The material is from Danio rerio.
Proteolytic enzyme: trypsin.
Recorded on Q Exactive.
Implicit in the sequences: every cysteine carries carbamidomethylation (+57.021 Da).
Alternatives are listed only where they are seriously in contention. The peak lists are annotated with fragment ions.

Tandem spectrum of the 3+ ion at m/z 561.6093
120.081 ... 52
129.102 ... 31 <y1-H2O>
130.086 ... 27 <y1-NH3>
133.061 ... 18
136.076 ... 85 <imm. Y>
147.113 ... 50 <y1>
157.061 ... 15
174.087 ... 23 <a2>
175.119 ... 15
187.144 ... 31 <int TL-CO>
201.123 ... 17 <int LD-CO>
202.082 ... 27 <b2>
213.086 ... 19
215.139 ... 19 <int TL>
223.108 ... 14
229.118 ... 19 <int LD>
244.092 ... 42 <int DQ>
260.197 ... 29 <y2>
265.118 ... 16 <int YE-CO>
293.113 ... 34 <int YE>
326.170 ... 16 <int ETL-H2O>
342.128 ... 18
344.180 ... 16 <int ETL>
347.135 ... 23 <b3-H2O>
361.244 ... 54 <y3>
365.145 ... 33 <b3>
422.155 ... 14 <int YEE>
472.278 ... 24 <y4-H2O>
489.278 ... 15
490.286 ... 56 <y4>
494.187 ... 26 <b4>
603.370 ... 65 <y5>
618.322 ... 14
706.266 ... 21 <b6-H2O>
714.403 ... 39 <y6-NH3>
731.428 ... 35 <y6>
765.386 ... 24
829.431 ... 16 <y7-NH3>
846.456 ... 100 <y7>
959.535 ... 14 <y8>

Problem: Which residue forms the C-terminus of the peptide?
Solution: Lysine, K.

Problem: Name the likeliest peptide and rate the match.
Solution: NSYEETLDQLETLK
Confidence: 0.99

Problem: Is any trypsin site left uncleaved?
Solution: Zero.

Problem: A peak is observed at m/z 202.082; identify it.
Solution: m/z 202.082 = b2; the first 2 residues (NS), charge 1+.

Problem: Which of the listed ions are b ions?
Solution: b2, b3 and b4.

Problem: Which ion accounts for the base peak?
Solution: That's y7 at m/z 846.456, in other words the last 7 residues (DQLETLK), charge 1+.